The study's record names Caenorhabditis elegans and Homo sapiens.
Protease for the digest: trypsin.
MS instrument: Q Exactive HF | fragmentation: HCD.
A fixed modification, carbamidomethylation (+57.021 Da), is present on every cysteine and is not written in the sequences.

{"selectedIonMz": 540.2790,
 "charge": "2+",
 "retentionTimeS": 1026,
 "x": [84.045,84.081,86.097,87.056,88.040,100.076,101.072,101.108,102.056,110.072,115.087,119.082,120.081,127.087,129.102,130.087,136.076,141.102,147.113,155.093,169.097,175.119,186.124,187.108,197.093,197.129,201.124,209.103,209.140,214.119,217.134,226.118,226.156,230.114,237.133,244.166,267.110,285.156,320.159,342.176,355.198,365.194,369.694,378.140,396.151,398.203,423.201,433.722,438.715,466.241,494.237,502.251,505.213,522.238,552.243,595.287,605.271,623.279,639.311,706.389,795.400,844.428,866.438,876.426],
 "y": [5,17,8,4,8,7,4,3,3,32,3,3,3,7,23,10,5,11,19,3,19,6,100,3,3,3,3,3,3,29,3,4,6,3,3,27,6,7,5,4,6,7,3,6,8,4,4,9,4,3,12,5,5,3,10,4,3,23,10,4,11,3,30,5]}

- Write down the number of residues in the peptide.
  10 residues in total.

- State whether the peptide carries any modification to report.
  No, nothing to report.

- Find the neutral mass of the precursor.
  1078.543 Da, where the mass equals 2 times (m/z − 1.00728).

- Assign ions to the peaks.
  84.045 → immonium E-18
84.081 → immonium K-17
87.056 → a1
101.108 → immonium K
102.056 → immonium E
110.072 → immonium H
129.102 → y1-18
130.087 → y1-17
147.113 → y1
186.124 → a2
197.093 → b2-17
209.140 → internal VH-28
214.119 → b2
226.156 → y2-18
237.133 → internal VH
244.166 → y2
267.110 → internal HE
285.156 → b3
320.159 → y5^2
342.176 → b4
355.198 → y3-18
365.194 → internal AGVH
369.694 → y6^2
378.140 → internal HEE-18
396.151 → internal HEE
398.203 → y7^2
423.201 → internal GVHE
433.722 → y8^2
502.251 → y4
639.311 → y5
795.400 → y7
866.438 → y8

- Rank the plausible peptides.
  NVAGVHEEPK, 99%

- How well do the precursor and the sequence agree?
  Theoretical m/z = 540.2776, thus error = +2.5 ppm.